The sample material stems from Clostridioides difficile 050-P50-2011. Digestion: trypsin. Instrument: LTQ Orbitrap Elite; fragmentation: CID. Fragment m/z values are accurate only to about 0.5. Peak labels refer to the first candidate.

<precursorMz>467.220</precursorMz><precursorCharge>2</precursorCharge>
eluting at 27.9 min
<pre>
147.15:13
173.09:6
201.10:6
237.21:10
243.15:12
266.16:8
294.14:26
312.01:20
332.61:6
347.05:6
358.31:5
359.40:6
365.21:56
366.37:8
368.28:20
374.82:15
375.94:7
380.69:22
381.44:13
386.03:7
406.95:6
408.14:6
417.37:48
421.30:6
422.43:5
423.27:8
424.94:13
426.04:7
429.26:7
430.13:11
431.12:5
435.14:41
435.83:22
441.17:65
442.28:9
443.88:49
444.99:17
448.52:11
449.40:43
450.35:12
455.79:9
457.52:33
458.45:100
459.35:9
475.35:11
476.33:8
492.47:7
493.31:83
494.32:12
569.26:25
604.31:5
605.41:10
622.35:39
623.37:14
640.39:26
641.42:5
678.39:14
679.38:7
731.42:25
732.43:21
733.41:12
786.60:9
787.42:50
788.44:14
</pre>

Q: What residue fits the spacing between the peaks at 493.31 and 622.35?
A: They sit 129.04 apart, and that matches glutamate (E) (residue mass 129.04).

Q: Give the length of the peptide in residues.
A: Length: 8 residues.

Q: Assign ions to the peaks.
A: y1 (147.15), y3 (365.21), y4 (493.31), y5 (622.35), y6++ (368.28), b4 (441.17), b5 (569.26), b6 (640.39), b7 (787.42), y5-H2O (604.31), b4-H2O (423.27), y2 or b3-H2O (294.14), prec-H2O++ (458.45), y3 iso1 (366.37), b4 iso1 (442.28), y4 iso1 (494.32), y5 iso1 (623.37), b6 iso1 (641.42), b7 iso1 (788.44)

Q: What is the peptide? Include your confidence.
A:
1. [-17.0265]-QSLEQAM[+15.9949]K (99%)

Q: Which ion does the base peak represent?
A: The m/z 458.45 peak is prec-H2O++, meaning the whole peptide after loss of water.

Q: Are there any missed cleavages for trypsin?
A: No missed sites.